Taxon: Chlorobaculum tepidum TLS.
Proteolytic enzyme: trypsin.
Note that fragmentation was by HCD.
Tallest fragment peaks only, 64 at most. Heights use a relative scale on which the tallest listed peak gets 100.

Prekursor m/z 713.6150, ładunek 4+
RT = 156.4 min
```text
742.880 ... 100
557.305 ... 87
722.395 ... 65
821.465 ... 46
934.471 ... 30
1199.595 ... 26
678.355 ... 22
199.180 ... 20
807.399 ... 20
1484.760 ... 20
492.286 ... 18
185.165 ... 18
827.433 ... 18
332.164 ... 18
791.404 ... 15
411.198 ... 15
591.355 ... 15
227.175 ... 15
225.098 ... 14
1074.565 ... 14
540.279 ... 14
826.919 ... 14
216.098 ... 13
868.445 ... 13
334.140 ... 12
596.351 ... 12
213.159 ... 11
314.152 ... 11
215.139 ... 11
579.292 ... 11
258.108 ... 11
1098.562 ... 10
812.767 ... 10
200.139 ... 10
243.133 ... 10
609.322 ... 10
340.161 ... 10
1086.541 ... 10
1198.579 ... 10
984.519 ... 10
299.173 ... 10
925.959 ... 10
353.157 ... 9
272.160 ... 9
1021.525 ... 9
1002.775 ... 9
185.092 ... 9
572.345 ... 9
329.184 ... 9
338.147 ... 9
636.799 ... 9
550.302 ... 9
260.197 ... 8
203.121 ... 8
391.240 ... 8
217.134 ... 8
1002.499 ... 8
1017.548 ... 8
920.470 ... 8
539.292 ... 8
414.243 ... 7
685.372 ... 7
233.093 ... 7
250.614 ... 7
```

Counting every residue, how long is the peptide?
Number of residues: 26.

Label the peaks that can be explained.
260.197 → y2 +LK
391.240 → y3 +M
492.286 → y4 +T
591.355 → y5 +V
722.395 → y6 +M
821.465 → y7 +V
984.519 → y8 +Y
1098.562 → y9 +N
213.159 → b2 +VI
550.302 → b5 +AEH
678.355 → b6 +Q
1086.541 → b10
1199.595 → b11 +L
685.372 → b13^2 +GL
1484.760 → b14 +D
742.880 → b14^2
791.404 → b15^2 +P
826.919 → b16^2 +A
934.471 → b18^2 +TN
868.445 → b17-18^2
925.959 → b18-17^2
185.165 → a2
185.092 → internal PS
216.098 → internal TN
225.098 → internal SH
314.152 → internal MVT-18
332.164 → internal MVT
338.147 → internal AEH
579.292 → internal PSSHLG

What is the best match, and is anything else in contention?
VIAEHQPSSHLGLDPATNYVMVTMLK
Assignment confidence: 99%